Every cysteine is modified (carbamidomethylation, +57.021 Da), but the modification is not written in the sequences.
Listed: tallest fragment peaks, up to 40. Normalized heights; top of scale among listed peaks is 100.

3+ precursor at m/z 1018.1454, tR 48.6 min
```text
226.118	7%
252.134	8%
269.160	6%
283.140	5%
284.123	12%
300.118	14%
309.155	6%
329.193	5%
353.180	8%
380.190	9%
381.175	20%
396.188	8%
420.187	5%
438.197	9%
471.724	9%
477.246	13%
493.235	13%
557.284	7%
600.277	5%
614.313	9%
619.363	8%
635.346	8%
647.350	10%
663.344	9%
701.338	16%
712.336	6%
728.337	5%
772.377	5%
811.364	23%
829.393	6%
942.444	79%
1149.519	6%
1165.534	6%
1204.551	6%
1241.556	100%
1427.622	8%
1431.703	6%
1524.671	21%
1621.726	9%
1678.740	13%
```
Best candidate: GLPGPP[Oxidation]GAPGPQGFQGPPGEP[Oxidation]GEP[Oxidation]GASGPMGPR
Est. probability: 10%
Close rivals: GLP[Oxidation]GPPGAPGPQGFQGPPGEP[Oxidation]GEP[Oxidation]GASGPMGPR, probability 10%; GLPGPPGAP[Oxidation]GPQGFQGPPGEP[Oxidation]GEP[Oxidation]GASGPMGPR, probability 10%
Localization is not certain.
Neutral mass: 3051.414 Da
Matched peaks (best match):
329.193	y3
557.284	y5
614.313	y6
701.338	y7
772.377	y8
829.393	y9
942.444	y10
471.724	y10++
1241.556	y13
1427.622	y15
1524.671	y16
1621.726	y17
811.364	y17++
1678.740	y18
663.344	b8
1431.703	b16
635.346	a8
226.118	internal PQ
252.134	internal PGP
283.140	internal GPQ
284.123	internal PGE
300.118	internal GEP[Oxidation]
309.155	internal GPPG
380.190	internal PGPQ
381.175	internal PPGE
396.188	internal P[Oxidation]GAPG

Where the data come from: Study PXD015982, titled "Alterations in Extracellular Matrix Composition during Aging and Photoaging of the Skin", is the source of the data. Derived from Homo sapiens. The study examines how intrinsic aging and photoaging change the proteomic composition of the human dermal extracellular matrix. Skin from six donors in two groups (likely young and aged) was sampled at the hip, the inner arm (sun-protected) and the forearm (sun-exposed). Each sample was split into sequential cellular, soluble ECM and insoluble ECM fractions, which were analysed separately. Recorded for this sample: material: skin, forearm (sun-exposed). Proteins were digested with trypsin. Spectra were acquired on LTQ Orbitrap Velos.